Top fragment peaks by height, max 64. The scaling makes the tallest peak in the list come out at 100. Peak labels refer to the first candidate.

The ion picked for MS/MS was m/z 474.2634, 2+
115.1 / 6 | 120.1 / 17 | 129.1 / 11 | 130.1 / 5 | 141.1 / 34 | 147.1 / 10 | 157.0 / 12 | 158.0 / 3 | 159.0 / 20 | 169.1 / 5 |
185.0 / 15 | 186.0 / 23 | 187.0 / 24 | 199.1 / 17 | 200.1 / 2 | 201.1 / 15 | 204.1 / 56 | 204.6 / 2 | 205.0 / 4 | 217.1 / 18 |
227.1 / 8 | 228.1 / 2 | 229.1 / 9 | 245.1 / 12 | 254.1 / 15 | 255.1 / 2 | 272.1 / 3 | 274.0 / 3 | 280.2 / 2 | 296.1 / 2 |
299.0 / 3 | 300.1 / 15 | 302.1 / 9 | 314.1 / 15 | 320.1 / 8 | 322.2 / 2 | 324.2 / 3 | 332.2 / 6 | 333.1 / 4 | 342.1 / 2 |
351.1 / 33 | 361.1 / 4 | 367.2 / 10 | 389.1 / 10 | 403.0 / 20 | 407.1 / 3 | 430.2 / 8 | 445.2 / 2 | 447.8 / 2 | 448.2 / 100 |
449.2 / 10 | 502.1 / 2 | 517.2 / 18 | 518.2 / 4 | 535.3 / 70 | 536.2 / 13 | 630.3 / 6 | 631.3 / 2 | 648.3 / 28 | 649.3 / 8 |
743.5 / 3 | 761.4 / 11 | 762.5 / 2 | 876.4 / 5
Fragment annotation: 147.1: y1; 204.1: y2; 351.1: y3; 448.2: y4; 535.3: y5; 648.3: y6; 761.4: y7; 876.4: y8; 187.0: b2; 300.1: b3; 129.1: y1-H2O; 186.0: y2-H2O; 517.2: y5-H2O; 630.3: y6-H2O; 743.5: y7-H2O; 169.1: b2-H2O; 159.0: a2; 272.1: a3; 120.1: immonium F; 449.2: y4 iso1; 536.2: y5 iso1; 649.3: y6 iso1; 762.5: y7 iso1
What it could be: {"AN(+0.98)LLSPFGK": "99%"}
Molecular formula: C44H70N10O13
Explained intensity: 61%
Cleavages seen: 8 of 8
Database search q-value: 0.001
Precursor neutral mass: 946.512 Da
Stretches of unproven order: none

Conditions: Peptides were generated by digestion with trypsin. Precursor fragmentation: HCD. Fragment masses are of low resolution, good to about 0.5 m/z.